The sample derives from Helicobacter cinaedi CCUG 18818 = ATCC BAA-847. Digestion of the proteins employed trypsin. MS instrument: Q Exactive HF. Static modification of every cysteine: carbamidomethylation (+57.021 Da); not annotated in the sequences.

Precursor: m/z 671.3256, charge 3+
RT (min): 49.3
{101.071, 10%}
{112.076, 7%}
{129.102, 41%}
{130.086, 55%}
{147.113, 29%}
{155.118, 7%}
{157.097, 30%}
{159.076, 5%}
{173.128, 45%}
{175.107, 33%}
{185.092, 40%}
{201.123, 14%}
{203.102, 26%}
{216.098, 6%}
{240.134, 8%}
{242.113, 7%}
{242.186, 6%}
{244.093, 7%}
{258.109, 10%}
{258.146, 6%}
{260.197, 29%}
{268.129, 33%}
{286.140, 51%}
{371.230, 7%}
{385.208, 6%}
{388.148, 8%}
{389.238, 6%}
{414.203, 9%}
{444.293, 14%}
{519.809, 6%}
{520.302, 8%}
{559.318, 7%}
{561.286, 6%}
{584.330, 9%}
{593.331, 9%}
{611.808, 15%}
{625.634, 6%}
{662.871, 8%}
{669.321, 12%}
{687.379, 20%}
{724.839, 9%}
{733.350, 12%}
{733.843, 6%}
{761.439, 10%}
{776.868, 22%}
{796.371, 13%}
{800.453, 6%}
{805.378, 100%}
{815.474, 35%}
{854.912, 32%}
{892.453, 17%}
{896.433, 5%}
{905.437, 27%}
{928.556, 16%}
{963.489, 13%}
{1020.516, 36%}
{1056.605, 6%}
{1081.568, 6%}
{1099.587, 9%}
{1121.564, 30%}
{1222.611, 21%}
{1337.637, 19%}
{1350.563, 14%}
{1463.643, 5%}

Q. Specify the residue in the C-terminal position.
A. Lysine (K).

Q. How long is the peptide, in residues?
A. Residue count: 19.

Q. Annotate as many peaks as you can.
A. 147.113: y(1), 260.197: y(2), 389.238: y(3), 892.453: y(7), 963.489: y(8), 1020.516: y(9), 1121.564: y(10), 561.286: y(10)^2+, 1222.611: y(11), 611.808: y(11)^2+, 1337.637: y(12), 669.321: y(12)^2+, 733.350: y(13)^2+, 776.868: y(14)^2+, 805.378: y(15)^2+, 854.912: y(16)^2+, 905.437: y(17)^2+, 203.102: b(2), 129.102: y(1)-18, 130.086: y(1)-17, 242.186: y(2)-18, 371.230: y(3)-18, 724.839: y(13)-17^2+, 796.371: y(15)-18^2+, 896.433: y(17)-18^2+, 185.092: b(2)-18, 286.140: b(3)-18, 385.208: b(4)-18, 175.107: a(2), 157.097: VG internal, 159.076: TG internal, 173.128: TV-28 internal, 201.123: TV internal, 216.098: SQ internal, 240.134: TVG-18 internal, 244.093: QD internal, 258.146: TVG internal, 388.148: GSQD internal, 101.071: immonium Q

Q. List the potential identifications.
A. {"TTTVGSQDTTGAMTRDEIK": "confident, 99%"}